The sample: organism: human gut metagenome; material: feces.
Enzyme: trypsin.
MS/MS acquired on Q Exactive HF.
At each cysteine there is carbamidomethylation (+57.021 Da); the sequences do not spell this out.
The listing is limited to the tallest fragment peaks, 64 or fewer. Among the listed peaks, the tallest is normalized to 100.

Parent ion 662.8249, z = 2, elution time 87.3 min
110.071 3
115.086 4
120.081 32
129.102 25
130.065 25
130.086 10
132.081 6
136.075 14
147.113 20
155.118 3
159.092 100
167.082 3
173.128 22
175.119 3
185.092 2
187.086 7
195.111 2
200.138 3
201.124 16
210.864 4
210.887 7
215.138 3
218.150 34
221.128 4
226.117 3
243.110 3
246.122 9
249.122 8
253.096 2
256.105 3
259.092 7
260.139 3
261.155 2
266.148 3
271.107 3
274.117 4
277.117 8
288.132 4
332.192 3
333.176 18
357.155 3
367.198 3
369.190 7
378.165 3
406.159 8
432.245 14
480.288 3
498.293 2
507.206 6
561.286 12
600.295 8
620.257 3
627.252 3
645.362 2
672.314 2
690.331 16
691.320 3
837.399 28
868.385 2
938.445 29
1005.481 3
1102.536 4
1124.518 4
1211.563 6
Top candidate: no reliable match
Precursor neutral mass: 1323.635 Da